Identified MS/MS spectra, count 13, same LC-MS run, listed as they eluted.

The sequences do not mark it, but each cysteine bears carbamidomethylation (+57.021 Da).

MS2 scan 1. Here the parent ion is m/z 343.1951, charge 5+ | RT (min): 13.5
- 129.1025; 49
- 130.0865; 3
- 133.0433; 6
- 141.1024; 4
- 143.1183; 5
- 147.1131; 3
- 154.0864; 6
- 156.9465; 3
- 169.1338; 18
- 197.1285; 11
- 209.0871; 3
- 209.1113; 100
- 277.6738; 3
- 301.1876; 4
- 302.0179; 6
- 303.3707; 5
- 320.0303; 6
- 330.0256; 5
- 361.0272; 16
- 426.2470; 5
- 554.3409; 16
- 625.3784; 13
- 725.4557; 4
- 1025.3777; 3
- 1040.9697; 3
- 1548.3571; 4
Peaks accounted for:
147.11  y1
301.19  y3
554.34  y5
277.67  y5++
625.38  y6
129.10  b2++
130.09  y1-NH3
133.04  immonium C(cam)
Putative IDs:
1. KKVCSCKPVAPRPGK, probability 0.90
Modified residues: only the fixed ones
Share of listed intensity explained: 32%
Neutral mass: 1710.939 Da

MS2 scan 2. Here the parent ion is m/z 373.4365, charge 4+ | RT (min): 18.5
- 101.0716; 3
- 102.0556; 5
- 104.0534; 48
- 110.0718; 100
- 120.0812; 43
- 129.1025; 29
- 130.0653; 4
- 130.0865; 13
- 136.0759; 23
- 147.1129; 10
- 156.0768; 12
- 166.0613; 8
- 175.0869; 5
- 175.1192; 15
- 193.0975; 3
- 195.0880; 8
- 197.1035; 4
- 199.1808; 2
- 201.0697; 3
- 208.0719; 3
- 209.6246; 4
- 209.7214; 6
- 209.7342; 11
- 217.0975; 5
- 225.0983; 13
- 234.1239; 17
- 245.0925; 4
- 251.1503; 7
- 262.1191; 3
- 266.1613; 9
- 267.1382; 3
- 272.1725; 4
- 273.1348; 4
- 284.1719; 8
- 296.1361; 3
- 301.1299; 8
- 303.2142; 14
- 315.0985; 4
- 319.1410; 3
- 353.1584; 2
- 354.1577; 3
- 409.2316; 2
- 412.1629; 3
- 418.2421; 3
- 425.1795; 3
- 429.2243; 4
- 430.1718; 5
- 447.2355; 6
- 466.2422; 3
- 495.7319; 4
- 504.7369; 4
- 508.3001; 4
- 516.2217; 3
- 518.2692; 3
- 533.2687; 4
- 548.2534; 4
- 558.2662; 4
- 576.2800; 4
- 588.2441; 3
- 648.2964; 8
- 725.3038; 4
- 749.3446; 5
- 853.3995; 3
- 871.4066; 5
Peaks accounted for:
175.12  y1
303.21  y2
418.24  y3
209.62  y3++
533.27  y4
267.14  y4++
648.30  y5
749.34  y6
199.18  a2
296.14  int HGT
353.16  int HGTG
110.07  immonium H
136.08  immonium Y
Putative IDs:
1. IIHGTGYTDDDKR, probability 0.98
Modified residues: none
Share of listed intensity explained: 33%
Neutral mass: 1489.717 Da

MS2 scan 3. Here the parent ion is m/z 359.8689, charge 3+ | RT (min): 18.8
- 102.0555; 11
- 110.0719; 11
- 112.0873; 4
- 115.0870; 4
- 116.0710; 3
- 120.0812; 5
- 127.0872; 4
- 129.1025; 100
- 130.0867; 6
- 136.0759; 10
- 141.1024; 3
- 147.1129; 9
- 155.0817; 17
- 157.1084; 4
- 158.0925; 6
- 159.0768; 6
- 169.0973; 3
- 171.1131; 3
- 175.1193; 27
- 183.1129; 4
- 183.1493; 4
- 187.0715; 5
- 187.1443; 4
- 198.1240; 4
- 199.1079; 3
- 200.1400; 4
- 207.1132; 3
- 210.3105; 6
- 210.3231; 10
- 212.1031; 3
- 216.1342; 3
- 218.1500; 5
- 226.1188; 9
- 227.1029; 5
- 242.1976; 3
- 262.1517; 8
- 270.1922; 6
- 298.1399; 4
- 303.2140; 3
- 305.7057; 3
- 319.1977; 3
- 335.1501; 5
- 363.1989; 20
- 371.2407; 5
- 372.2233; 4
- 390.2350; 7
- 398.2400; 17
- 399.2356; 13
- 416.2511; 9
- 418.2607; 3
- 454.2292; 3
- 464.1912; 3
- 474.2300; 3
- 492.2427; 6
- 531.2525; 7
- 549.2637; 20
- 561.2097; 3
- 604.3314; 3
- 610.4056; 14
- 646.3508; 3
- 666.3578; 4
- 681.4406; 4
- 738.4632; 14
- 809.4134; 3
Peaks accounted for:
175.12  y1
262.15  y2
363.20  y3
492.24  y4
549.26  y5
216.13  b2
416.25  b4
157.11  y1-H2O
158.09  y1-NH3
474.23  y4-H2O
531.25  y5-H2O
198.12  b2-H2O
199.11  b2-NH3
398.24  b4-H2O
102.06  immonium E
112.09  immonium R-NH3
Putative IDs:
1. KSVTLGETSR, probability 0.99
Modified residues: none
Share of listed intensity explained: 30%
Neutral mass: 1076.585 Da

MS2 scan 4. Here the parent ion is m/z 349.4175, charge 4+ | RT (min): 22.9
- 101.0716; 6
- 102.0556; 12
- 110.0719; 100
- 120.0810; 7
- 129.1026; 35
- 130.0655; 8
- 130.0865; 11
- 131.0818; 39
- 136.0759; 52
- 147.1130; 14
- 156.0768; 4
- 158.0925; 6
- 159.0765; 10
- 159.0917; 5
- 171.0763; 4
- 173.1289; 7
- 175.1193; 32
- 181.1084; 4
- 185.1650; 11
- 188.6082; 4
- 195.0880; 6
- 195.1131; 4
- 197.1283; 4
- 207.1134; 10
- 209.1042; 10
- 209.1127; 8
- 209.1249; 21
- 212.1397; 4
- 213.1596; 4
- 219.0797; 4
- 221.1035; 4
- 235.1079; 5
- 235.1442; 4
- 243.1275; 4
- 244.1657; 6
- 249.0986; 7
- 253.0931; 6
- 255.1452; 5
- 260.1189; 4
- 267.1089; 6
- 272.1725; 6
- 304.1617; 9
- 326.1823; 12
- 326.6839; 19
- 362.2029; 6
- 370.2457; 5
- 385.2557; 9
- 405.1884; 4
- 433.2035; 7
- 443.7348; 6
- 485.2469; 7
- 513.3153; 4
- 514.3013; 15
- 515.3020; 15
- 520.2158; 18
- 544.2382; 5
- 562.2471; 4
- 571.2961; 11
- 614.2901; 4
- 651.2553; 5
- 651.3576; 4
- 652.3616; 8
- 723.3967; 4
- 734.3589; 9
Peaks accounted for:
147.11  y1
485.25  y5
243.13  y5++
614.29  y6
129.10  y1-H2O
130.09  y1-NH3
405.19  b4-NH3
520.22  b5-NH3
260.12  b5-H2O++
651.26  b6-NH3
544.24  b10-NH3++
101.07  a1
158.09  a2
102.06  immonium E
110.07  immonium H
Putative IDs:
1. QGVHDMLEHGGSK, probability 0.90
Modified residues: none
Share of listed intensity explained: 34%
Neutral mass: 1393.641 Da

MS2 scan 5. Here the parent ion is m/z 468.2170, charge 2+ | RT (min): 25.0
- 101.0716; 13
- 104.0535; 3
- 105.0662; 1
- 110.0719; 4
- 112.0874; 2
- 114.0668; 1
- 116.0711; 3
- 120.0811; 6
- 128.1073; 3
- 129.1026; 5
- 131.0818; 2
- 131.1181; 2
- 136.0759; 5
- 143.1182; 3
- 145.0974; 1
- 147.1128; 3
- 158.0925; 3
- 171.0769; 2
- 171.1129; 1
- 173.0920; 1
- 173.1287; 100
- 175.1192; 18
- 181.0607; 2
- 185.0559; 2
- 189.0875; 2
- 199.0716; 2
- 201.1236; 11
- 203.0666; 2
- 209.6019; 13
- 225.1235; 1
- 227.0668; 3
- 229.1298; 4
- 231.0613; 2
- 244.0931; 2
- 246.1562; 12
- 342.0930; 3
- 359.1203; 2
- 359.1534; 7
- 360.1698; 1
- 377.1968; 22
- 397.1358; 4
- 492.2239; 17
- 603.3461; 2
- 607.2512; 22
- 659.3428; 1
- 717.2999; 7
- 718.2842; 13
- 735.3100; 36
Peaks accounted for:
175.12  y1
246.16  y2
377.20  y3
492.22  y4
607.25  y5
735.31  y6
201.12  b2
158.09  y1-NH3
229.13  y2-NH3
360.17  y3-NH3
717.30  y6-H2O
718.28  y6-NH3
359.15  y6-H2O++
173.13  a2
203.07  int DD-CO
231.06  int DD
244.09  int QD
359.12  int QDD
101.07  immonium Q
104.05  immonium M
112.09  immonium R-NH3
Putative IDs:
1. SLQDDMAR, probability 0.99
Modified residues: none
Share of listed intensity explained: 79%
Neutral mass: 934.419 Da

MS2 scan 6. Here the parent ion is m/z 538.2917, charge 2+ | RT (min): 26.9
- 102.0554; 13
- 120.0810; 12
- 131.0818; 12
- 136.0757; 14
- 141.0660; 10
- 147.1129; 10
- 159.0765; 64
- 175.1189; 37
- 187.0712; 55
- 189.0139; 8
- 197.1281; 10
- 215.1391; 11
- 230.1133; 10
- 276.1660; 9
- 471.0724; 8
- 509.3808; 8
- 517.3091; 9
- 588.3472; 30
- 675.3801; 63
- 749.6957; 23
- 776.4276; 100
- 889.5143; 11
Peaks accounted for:
175.12  y1
276.17  y2
517.31  y4
588.35  y5
675.38  y6
776.43  y7
889.51  y8
187.07  b2
159.08  a2
197.13  int IT-H2O
215.14  int IT
102.06  immonium E
Putative IDs:
1. GEITSAQLTR, probability 0.99
Modified residues: none
Share of listed intensity explained: 78%
Neutral mass: 1074.569 Da

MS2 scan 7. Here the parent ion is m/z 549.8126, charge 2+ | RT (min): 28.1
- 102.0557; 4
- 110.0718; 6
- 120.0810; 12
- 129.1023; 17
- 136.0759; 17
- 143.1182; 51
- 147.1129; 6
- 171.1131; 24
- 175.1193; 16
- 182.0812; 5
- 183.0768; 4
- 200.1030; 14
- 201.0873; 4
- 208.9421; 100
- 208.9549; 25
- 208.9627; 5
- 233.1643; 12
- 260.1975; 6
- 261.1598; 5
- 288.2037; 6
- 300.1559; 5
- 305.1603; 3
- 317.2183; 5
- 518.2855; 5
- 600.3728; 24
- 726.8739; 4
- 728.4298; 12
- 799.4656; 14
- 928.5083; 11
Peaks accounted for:
147.11  y1
260.20  y2
317.22  y3
600.37  y6
728.43  y8
799.47  y9
928.51  y10
171.11  b2
300.16  b3
129.10  y1-H2O
143.12  a2
200.10  int AGA
102.06  immonium E
Putative IDs:
1. AVEAGAPSVGIK, probability 0.99
Modified residues: none
Share of listed intensity explained: 46%
Neutral mass: 1097.611 Da

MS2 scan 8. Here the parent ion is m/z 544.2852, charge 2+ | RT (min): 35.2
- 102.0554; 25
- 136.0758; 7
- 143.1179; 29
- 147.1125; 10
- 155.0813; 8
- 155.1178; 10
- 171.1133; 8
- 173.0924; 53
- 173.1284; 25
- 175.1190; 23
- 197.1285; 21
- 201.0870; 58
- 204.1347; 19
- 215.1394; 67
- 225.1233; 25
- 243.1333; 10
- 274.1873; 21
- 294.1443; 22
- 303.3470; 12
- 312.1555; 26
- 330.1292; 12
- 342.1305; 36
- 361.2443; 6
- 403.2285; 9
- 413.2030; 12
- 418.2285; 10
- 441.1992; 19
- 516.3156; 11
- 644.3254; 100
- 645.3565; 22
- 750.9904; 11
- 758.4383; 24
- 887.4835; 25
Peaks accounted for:
175.12  y1
274.19  y2
403.23  y3
516.32  y4
645.36  y5
758.44  y6
887.48  y7
201.09  b2
330.13  b3
173.09  a2
102.06  immonium E
Putative IDs:
1. AEEIEIEVR, probability 0.99
Modified residues: none
Share of listed intensity explained: 36%
Neutral mass: 1086.556 Da

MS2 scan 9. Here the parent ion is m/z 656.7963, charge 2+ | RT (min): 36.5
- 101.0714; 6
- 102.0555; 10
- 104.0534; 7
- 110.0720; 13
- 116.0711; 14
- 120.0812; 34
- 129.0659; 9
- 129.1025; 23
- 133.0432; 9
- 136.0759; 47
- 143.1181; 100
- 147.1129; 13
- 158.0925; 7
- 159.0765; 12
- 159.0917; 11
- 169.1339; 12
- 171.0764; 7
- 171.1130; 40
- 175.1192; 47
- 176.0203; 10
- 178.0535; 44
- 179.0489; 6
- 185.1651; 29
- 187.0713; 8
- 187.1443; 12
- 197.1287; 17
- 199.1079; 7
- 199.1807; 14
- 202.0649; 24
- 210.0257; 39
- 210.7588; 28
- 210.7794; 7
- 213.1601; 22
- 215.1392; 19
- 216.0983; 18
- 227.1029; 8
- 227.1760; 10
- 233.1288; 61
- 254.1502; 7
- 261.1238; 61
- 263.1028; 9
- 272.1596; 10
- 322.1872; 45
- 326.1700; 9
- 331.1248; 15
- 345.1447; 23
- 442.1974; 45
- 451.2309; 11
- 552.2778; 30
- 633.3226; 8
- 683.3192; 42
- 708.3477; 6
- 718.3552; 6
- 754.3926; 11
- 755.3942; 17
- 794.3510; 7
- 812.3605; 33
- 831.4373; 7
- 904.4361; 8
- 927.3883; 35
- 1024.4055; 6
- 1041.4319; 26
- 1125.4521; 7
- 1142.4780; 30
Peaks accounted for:
175.12  y1
322.19  y2
451.23  y3
552.28  y4
683.32  y5
812.36  y6
927.39  y7
1041.43  y8
1142.48  y9
171.11  b2
272.16  b3
158.09  y1-NH3
794.35  y6-H2O
1024.41  y8-NH3
1125.45  y9-NH3
254.15  b3-H2O
143.12  a2
331.12  int TND
102.06  immonium E
104.05  immonium M
120.08  immonium F
Putative IDs:
1. GITNDEMTEFR, probability 0.99
Modified residues: none
Share of listed intensity explained: 42%
Neutral mass: 1311.578 Da

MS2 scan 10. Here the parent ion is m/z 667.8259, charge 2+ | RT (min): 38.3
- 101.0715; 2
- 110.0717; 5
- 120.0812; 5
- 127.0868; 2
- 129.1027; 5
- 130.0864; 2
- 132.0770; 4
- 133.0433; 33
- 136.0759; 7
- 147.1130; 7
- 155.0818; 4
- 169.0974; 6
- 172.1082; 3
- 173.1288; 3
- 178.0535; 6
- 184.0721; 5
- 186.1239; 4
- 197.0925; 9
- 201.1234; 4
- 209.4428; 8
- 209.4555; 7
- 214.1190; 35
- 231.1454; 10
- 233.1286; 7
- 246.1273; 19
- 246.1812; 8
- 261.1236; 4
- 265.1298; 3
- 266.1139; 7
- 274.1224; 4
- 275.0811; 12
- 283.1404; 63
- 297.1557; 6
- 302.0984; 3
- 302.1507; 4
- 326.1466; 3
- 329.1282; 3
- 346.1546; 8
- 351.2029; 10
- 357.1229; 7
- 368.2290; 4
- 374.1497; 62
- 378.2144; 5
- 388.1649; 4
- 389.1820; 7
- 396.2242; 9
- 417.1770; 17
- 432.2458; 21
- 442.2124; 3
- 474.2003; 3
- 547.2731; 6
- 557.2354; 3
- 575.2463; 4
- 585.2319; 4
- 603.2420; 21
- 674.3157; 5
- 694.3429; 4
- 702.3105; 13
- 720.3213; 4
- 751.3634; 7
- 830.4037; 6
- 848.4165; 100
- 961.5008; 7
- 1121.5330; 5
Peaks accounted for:
147.11  y1
246.18  y2
432.25  y4
547.27  y5
694.34  y6
751.36  y7
848.42  y8
961.50  y9
1121.53  y10
214.12  b2
374.15  b3
129.10  y1-H2O
130.09  y1-NH3
830.40  y8-H2O
197.09  b2-NH3
357.12  b3-NH3
186.12  a2
346.15  a3
127.09  int PG-CO
155.08  int PG
246.13  int CI-CO
274.12  int CI
275.08  int NC
302.10  int DGE
302.15  int PGF
388.16  int NCI
417.18  int PGFD
474.20  int PGFDG
603.24  int PGFDGE
120.08  immonium F
133.04  immonium C(cam)
Putative IDs:
1. VNCIPGFDGEVK, probability 0.99
Modified residues: only the fixed ones
Share of listed intensity explained: 65%
Neutral mass: 1333.637 Da

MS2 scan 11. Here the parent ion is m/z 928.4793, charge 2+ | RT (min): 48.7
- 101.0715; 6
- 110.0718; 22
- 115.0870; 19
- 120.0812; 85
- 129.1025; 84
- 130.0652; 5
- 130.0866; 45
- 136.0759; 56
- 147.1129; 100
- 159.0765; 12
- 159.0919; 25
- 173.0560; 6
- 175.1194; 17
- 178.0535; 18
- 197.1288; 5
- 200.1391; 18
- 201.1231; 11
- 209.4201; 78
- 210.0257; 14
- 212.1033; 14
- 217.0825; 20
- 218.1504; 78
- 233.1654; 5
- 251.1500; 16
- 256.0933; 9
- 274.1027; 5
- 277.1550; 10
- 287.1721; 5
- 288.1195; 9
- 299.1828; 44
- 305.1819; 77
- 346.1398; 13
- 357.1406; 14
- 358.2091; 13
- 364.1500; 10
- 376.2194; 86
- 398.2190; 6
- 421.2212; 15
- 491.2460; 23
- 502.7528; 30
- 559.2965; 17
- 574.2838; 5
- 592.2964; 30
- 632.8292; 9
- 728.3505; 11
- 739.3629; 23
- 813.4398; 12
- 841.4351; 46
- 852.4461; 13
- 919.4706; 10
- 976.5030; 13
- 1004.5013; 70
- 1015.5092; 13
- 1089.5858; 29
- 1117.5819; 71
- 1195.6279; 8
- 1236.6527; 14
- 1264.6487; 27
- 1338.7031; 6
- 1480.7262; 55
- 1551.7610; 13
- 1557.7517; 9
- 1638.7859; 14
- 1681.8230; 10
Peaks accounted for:
147.11  y1
218.15  y2
305.18  y3
376.22  y4
491.25  y5
592.30  y6
739.36  y7
852.45  y8
1015.51  y9
1557.75  y14
299.18  b3
728.35  b7
841.44  b8
421.22  b8++
1004.50  b9
502.75  b9++
1117.58  b10
559.30  b10++
1264.65  b11
632.83  b11++
1480.73  b13
1551.76  b14
1638.79  b15
129.10  y1-H2O
130.09  y1-NH3
200.14  y2-H2O
201.12  y2-NH3
287.17  y3-H2O
358.21  y4-H2O
574.28  y6-H2O
115.09  a2
813.44  a8
976.50  a9
1089.59  a10
1236.65  a11
919.47  parent-H2O++
159.08  int AS
212.10  int PN
217.08  int TD
256.09  int DAS-H2O
274.10  int DAS
277.16  int LY
288.12  int TDA
346.14  int FTD-H2O
364.15  int FTD
120.08  immonium F
136.08  immonium Y
Putative IDs:
1. AARPNSMLYLFTDASAK, probability 0.90
Modified residues: none
Share of listed intensity explained: 84%
Neutral mass: 1854.944 Da

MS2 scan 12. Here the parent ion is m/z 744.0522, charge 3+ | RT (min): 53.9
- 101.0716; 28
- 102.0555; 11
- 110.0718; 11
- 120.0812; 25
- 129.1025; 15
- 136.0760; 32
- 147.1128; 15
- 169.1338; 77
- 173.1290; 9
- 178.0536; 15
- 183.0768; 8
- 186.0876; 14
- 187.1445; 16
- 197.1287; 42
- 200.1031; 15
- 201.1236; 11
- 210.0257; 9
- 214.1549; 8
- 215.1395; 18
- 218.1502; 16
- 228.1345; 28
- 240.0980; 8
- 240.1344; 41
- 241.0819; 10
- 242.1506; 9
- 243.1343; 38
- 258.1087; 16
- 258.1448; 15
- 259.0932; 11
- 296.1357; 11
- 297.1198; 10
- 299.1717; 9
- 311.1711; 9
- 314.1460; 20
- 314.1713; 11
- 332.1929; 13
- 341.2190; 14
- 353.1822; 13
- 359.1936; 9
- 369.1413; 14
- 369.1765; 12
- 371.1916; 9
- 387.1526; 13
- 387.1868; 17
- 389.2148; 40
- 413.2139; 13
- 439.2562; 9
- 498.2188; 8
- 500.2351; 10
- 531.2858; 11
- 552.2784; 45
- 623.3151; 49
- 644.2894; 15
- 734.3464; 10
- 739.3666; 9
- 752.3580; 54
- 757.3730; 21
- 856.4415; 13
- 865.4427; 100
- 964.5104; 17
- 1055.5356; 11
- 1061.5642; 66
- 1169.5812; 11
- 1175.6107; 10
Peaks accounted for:
147.11  y1
218.15  y2
332.19  y3
389.21  y4
552.28  y5
623.32  y6
752.36  y7
865.44  y8
964.51  y9
1061.56  y10
531.29  y10++
1175.61  y11
258.14  b3
387.19  b4
644.29  b6
757.37  b7
856.44  b8
1055.54  b10
1169.58  b11
129.10  y1-H2O
201.12  y2-NH3
734.35  y7-H2O
240.13  b3-H2O
369.18  b4-H2O
498.22  b5-H2O
739.37  b7-H2O
359.19  a4
169.13  int PV-CO
186.09  int AN
197.13  int PV
200.10  int QA
214.15  int QI-CO
215.14  int LE-CO
228.13  int VQ
240.10  int EQ-H2O
241.08  int EE-H2O
242.15  int QI
243.13  int LE
258.11  int EQ
259.09  int EE
299.17  int VQA
311.17  int NPV
314.15  int QAN
314.17  int LEA
341.22  int QIV
353.18  int EQI-H2O
369.14  int EEQ-H2O
371.19  int EQI
387.15  int EEQ
413.21  int VQAN
439.26  int PVLE
500.24  int LEEQ
101.07  immonium Q
102.06  immonium E
136.08  immonium Y
Putative IDs:
1. GSLEEQIVQANPVLEAYGNAK, probability 0.99
Modified residues: none
Share of listed intensity explained: 91%
Neutral mass: 2229.135 Da

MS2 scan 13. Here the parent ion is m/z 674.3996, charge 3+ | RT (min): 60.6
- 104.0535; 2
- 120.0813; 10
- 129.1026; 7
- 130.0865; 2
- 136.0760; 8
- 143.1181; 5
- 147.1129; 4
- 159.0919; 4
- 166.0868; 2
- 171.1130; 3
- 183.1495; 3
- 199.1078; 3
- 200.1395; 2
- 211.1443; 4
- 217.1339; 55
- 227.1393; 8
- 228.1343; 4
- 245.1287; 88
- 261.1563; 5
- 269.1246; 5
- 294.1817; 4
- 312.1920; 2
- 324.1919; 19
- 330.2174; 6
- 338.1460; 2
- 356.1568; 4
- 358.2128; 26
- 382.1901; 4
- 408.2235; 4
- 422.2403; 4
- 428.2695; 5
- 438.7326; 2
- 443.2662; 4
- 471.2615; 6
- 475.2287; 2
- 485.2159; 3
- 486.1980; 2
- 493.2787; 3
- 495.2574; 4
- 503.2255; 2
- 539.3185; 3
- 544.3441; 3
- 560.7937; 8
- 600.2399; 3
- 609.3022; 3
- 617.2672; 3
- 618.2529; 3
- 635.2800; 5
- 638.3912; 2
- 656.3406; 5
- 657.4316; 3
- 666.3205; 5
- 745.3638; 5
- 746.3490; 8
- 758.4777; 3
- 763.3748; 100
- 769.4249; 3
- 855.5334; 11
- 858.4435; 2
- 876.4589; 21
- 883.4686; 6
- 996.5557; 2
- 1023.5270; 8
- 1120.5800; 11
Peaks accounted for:
147.11  y1
544.34  y5
657.43  y6
758.48  y7
855.53  y8
428.27  y8++
171.11  b2
129.10  y1-H2O
130.09  y1-NH3
200.14  y2-H2O
143.12  a2
136.08  immonium Y
Putative IDs:
1. GLPPVQAYLNIPTIVQVAK, probability 0.90
Modified residues: none
Share of listed intensity explained: 10%
Neutral mass: 2020.177 Da

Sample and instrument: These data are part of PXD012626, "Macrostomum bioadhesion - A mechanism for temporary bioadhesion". Biological source: Macrostomum lignano. Experimental condition: strain: DV1; material: tail tissue; extract: deglycosylated. The sample was digested using trypsin. Spectra were acquired by HCD fragmentation; the instrument was Q Exactive.